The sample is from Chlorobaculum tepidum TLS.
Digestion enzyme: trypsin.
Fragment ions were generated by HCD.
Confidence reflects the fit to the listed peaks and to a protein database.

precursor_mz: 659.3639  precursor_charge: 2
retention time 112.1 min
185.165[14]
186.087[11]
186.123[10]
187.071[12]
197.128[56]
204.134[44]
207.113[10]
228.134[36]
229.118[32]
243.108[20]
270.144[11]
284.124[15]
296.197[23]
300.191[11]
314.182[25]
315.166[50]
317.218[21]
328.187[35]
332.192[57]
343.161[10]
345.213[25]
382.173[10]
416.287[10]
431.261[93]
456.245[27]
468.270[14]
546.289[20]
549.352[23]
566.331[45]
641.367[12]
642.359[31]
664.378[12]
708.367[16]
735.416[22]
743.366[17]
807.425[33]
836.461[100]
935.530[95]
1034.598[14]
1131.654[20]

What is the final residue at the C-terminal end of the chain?
K (lysine).

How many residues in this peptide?
Residues: 12.

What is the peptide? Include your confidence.
GEPVVTADVFRK (very strong)

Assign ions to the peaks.
- 187.07: b2
- 284.12: b3
- 296.20: int. PVV
- 300.19: int. VVT
- 468.27: y8 2+
- 549.35: y4
- 566.33: y10 2+
- 664.38: y5
- 735.42: y6
- 836.46: y7
- 935.53: y8
- 1034.60: y9
- 1131.65: y10